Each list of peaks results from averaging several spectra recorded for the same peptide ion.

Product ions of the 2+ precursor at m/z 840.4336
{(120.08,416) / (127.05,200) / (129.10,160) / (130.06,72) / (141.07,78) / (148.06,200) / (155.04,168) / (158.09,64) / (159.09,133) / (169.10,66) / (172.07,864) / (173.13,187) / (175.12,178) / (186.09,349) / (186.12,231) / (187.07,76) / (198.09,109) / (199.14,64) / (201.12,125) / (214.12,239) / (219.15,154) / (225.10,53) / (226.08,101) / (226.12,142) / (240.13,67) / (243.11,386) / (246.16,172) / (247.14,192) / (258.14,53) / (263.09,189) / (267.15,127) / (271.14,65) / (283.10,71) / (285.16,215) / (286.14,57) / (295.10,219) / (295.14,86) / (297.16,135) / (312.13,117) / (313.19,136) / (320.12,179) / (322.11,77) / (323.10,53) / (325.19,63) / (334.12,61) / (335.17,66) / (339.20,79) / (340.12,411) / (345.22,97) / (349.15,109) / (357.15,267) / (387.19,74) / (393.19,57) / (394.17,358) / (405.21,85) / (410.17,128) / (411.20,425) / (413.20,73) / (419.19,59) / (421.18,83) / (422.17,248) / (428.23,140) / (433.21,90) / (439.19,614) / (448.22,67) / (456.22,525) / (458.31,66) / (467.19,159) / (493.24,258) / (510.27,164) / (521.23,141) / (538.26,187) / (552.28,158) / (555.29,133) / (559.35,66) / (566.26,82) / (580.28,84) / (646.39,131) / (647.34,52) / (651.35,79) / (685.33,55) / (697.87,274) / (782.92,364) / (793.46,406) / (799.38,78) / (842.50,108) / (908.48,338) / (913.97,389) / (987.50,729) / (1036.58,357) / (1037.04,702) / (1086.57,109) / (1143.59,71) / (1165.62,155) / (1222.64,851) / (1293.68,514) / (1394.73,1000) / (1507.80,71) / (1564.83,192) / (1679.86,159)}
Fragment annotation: y1 at 175.12, y2 at 246.16, y3 at 345.22, y4 at 458.31, y5 at 559.35, y6 at 646.39, y7 at 793.46, y8 at 908.48, y9 at 1036.58, y10 at 1165.62, y11 at 1222.64, y12 at 1293.68, y12²⁺ at 647.34, y13 at 1394.73, y13²⁺ at 697.87, y14 at 1507.80, y15 at 1564.83, y15²⁺ at 782.92, b3 at 286.14, b4 at 387.19, y1-NH3 at 158.09, b2-H2O at 155.04, a3 at 258.14, precursor at 1679.86, imm. F at 120.08
ID: DGITAGEKDFSTLVAR (high, 99%)
Mods: none; Calculated monoisotopic mass: 1678.8526 Da; Matched intensity: 32%; Backbone bonds with an ion: 15 of 15; Source protein: Leu/Ile/Val-binding protein (livJ, P0AD96); Species: Escherichia coli

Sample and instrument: Species: Escherichia coli. Peptide fragmentation: HCD.